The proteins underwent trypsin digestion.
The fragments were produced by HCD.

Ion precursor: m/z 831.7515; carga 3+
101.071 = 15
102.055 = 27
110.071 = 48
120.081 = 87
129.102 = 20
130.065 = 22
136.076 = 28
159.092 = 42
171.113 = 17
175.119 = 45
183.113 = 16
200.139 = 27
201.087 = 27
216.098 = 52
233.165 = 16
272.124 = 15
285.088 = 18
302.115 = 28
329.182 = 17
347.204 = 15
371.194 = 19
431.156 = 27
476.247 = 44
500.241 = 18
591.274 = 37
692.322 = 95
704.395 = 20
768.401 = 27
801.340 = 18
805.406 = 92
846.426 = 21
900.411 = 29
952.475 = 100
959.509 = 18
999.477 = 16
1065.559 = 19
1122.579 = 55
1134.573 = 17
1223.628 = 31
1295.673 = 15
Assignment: WDEVGVDVVAEATGLFLTDETAR
Match probability: 45%
Other candidates: WDEVGVDVVAEATGIFLTDETAR (prob. 45%)
The sequence fits with Ile and with Leu.
Peak assignments under the best match: 102.055 = immonium E, 120.081 = immonium F, 159.092 = immonium W, 171.113 = int VA, 175.119 = y1, 201.087 = int AE, 272.124 = int GVD, 302.115 = b2, 347.204 = y3, 371.194 = int VGVD, 431.156 = b3, 476.247 = y4, 591.274 = y5, 692.322 = y6, 801.340 = b7, 805.406 = y7, 900.411 = b8, 952.475 = y8, 999.477 = b9, 1065.559 = y9, 1122.579 = y10, 1223.628 = y11